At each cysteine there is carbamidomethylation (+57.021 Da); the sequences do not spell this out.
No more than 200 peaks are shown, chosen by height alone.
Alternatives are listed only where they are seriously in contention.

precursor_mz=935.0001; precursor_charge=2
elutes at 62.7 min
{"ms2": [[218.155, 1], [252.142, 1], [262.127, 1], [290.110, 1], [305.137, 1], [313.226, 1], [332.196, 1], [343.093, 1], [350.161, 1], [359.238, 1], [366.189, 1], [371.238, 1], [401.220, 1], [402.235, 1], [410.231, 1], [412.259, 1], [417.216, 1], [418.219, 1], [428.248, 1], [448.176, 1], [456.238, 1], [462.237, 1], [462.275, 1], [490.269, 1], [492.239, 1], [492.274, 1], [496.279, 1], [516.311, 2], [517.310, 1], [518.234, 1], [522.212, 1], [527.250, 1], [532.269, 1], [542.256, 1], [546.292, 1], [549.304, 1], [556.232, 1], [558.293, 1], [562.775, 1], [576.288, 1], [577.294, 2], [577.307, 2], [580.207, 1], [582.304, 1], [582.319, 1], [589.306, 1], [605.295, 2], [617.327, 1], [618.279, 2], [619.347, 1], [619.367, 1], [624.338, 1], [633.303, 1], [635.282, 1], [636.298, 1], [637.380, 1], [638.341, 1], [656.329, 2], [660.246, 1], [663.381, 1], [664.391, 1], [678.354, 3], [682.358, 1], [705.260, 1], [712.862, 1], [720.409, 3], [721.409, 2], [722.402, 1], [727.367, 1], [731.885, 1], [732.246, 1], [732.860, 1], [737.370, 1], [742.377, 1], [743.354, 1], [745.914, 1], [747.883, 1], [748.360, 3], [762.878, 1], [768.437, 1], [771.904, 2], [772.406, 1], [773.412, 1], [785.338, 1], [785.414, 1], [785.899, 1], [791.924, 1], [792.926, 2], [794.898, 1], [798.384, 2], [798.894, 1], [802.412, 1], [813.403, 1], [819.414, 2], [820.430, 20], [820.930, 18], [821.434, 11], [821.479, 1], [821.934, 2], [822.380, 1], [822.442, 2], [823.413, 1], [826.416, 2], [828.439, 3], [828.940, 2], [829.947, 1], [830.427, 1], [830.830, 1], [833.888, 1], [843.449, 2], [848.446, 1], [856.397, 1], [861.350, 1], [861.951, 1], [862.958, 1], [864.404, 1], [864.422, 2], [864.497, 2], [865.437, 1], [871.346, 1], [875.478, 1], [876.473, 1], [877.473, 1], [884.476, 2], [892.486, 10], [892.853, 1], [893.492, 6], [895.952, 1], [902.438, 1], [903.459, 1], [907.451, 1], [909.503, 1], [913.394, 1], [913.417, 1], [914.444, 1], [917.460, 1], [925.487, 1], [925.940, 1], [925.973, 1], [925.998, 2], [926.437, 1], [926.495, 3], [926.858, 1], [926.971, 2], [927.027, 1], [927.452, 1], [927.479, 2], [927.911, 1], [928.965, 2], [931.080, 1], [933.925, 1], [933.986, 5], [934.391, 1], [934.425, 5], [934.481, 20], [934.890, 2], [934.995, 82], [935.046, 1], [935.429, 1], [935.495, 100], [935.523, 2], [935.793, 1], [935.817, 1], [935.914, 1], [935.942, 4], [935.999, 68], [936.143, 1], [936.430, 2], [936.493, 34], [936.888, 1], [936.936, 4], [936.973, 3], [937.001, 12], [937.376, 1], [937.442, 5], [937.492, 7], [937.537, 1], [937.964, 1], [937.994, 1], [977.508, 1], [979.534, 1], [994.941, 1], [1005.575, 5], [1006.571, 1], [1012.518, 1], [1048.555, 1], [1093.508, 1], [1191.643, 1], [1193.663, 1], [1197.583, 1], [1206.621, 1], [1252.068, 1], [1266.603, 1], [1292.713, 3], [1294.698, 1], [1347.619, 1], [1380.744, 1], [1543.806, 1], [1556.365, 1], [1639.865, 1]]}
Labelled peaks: y3 332.196 | int TWI 401.220 | y4-NH3 428.248 | a4 462.275 | b4 490.269 | y5 516.311 | y5 M+1 517.310 | a5 549.304 | b5 577.294 | int PYSTW 635.282 | y12-NH3++ 638.341 | y6 663.381 | b6 678.354 | b13++ 712.862 | y7 720.409 | y7 M+1 721.409 | y14++ 771.904 | y14++ M+1 772.406 | y15++ 820.430 | y15++ M+1 820.930 | y15++ M+2 821.434 | y15++ M+3 821.934 | b15++ 826.416 | b16++ 861.951 | b7 864.422 | y9-NH3 875.478 | y16++ 884.476 | y9 892.486 | y9 M+1 893.492 | precursor-NH3++ 926.495 | precursor++ 934.995 | precursor++ M+1 935.495 | b8 977.508 | y10 1005.575 | y10 M+1 1006.571 | b9 1048.555 | y11 1191.643 | b11 1206.621 | y12 1292.713 | y15 1639.865
Possible sequences:
  TKPYSTWIATGFALNAK 0.80
  TKPYSTWLATGFALNAK 0.20
I/L variants: identical fragment masses.

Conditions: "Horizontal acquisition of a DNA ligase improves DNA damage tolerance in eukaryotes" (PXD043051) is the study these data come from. The sample was obtained from Adineta vaga. Sample details: material: whole animal soluble protein extract. Digested with trypsin. Acquisition instrument: timsTOF Pro.